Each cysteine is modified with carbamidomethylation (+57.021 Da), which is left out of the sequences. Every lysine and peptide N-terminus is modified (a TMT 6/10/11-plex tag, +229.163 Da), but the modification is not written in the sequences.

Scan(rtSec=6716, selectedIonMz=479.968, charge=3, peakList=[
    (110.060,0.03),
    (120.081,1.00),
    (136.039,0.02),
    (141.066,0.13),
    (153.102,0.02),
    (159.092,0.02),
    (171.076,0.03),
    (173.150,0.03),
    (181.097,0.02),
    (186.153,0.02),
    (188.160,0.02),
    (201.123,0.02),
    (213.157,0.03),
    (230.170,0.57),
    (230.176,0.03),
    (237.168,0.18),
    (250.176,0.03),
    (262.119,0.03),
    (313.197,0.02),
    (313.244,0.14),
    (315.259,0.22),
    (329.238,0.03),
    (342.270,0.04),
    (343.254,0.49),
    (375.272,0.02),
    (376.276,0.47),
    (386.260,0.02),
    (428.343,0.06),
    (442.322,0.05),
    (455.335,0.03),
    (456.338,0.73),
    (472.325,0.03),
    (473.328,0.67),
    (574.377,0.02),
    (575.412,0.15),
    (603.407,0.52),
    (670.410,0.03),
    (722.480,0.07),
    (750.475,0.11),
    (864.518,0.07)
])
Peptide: ILFFNTPK
P(correct): 99%
Formula: C65[13C]8H114N12[15N]2O15 | Theoretical neutral mass: 1436.8797 Da | Matched intensity: 87% | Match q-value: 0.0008 | Taxon: Homo sapiens | Measured neutral mass: 1436.882 Da | Residues whose order the peaks leave open: none
Fragment annotation: y1 +K at 376.276, y2 +P at 473.328, y2++ at 237.168, y3 +T at 574.377, b1 +I at 343.254, b2 +L at 456.338, b3 +F at 603.407, b4 +F at 750.475, b5 +N at 864.518, y4-H2O at 670.410, a1 at 315.259, a2 at 428.343, a3 at 575.412, a4 at 722.480, internal FN at 262.119, imm. F at 120.081, tag ion at 230.170

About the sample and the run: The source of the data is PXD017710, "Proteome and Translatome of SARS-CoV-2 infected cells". Sampled organism(s): Homo sapiens. Sample conditions: run type: fraction series; material: cells; fraction: 8. Proteolysis was carried out with trypsin. Instrument: Q Exactive HF, HCD.